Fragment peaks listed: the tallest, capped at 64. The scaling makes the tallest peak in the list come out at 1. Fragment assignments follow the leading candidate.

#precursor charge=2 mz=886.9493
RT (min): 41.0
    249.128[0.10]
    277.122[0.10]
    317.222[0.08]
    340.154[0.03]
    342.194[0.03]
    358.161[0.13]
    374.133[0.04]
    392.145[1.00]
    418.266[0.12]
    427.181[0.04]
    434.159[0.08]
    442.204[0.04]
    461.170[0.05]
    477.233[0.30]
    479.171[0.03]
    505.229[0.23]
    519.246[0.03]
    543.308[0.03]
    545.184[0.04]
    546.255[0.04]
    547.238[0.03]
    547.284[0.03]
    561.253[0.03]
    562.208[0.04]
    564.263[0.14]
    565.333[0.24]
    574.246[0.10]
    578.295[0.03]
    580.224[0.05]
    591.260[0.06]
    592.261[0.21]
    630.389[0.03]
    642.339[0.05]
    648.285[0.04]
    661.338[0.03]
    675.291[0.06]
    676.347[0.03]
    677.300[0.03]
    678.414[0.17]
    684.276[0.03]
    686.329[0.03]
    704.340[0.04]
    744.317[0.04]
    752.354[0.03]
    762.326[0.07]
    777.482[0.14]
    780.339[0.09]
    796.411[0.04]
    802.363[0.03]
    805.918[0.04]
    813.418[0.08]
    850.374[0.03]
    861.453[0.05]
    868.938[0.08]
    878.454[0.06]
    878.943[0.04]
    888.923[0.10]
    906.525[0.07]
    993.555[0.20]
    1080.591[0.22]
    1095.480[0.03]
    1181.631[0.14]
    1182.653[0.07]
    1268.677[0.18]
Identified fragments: 392.145 b3, 477.233 a4, 565.333 y5, 505.229 b4, 1080.591 y10, 592.261 b5, 993.555 y9, 1268.677 y12, 678.414 y6, 777.482 y7, 564.263 a5, 1181.631 y11, 358.161 internal-EDL, 418.266 y4, 574.246 b5-H2O, 277.122 b2, 249.128 a2, 780.339 b7, 317.222 y3, 813.418 y15²⁺, 762.326 b7-H2O, 906.525 y8, 675.291 b6-H2O, 374.133 b3-H2O, 1095.480 b10
Peptide call: FEDLSTSSEVLFTGIK
Confidence in the match: 99%
PTMs: none
Calculated mass: 1771.8880 Da
Precursor error: -2.2 ppm
Share of listed intensity explained: 72%
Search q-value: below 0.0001
Order taken from the database: G14-K16

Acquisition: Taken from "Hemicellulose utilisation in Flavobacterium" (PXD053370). organism=Flavobacterium sp. F52. Whole-cell proteomics of Flavobacterium strains grown on xyloglucan versus glucose as sole carbon source to identify the machinery for xyloglucan utilisation. Triplicate cultures were compared by label-free quantification, revealing an induced polysaccharide utilisation locus (XyGUL). Recorded for this sample: material: whole cells; medium: minimal A medium with glucose. The proteins had been digested by trypsin. These spectra were measured on Orbitrap Fusion.